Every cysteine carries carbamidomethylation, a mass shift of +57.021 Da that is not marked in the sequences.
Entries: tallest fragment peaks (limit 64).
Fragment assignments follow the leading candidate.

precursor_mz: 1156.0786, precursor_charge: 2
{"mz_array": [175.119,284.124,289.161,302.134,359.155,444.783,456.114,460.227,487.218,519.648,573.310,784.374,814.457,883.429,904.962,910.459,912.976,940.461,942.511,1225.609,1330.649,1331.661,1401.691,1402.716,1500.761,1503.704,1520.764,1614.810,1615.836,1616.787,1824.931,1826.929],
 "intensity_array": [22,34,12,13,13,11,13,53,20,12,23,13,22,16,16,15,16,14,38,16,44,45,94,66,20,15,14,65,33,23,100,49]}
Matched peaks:
- 175.119: y1
- 284.124: b3-H2O
- 289.161: y2
- 302.134: b3
- 359.155: b4
- 460.227: y4
- 487.218: b5
- 573.310: y5
- 814.457: y7
- 910.459: b9
- 912.976: y16++
- 942.511: y8
- 1330.649: y11
- 1331.661: y11 13C
- 1401.691: y12
- 1500.761: y13
- 1614.810: y14
- 1824.931: y16
Likeliest peptide: DSVGQPINVACEVQQLLGNNR (0.99)
Modifications: only the fixed ones
Molecular formula: C95H159N31O34S
Mass error: +1.7 ppm
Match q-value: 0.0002

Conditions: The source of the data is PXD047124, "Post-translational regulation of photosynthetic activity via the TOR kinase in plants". Sampled organism(s): Nicotiana benthamiana. Recorded for this sample: material: leaf; treatment: biotin labelling; extract: streptavidin enrichment of biotinylated proteins. The proteins underwent trypsin digestion. Instrument: Q Exactive; fragmentation: HCD.